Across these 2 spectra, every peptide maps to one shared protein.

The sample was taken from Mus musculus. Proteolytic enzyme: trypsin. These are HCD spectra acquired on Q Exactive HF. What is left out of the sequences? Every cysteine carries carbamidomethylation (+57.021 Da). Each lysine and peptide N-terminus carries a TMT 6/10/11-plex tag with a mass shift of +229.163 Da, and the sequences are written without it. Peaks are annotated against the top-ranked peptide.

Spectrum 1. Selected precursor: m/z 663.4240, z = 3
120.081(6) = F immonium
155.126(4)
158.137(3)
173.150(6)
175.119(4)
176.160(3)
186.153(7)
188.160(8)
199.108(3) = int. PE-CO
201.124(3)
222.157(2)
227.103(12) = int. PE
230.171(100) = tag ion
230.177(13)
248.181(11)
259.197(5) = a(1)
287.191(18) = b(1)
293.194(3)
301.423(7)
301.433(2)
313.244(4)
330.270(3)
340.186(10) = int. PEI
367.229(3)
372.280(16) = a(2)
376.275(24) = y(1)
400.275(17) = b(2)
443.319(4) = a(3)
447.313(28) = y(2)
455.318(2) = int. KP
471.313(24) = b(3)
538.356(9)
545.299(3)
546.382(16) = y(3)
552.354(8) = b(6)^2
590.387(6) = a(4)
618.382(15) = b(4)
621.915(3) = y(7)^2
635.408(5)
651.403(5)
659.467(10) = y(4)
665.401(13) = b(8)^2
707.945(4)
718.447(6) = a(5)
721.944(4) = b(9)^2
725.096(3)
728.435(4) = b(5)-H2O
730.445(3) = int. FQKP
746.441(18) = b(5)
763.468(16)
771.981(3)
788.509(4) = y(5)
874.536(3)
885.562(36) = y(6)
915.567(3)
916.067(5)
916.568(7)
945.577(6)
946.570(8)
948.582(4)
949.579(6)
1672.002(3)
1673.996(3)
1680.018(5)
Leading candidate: GIAFQKPEIVAK
Conf.: 0.99

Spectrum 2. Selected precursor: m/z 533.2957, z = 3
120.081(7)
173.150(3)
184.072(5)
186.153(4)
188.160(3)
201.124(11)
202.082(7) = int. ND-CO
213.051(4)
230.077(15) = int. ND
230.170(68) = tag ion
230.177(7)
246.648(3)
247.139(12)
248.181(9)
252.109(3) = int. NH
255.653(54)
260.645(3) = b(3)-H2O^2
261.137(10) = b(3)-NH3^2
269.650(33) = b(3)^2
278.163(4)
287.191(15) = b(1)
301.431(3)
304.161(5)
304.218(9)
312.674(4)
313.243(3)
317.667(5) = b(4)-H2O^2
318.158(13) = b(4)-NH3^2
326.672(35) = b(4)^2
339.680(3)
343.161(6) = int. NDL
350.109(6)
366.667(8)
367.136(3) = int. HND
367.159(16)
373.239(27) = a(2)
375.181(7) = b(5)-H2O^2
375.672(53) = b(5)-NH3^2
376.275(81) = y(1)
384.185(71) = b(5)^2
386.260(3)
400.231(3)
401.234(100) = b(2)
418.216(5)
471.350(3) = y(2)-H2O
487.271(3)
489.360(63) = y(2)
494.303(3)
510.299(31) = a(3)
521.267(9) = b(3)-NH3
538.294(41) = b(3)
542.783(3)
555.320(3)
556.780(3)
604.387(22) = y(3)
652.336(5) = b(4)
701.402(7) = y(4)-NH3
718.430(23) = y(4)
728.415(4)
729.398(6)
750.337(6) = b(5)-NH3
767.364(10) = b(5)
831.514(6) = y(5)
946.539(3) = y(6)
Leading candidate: GNHNDLNDLK
Conf.: 0.99

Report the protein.
Laminin subunit alpha-2 (Lama2, Q60675).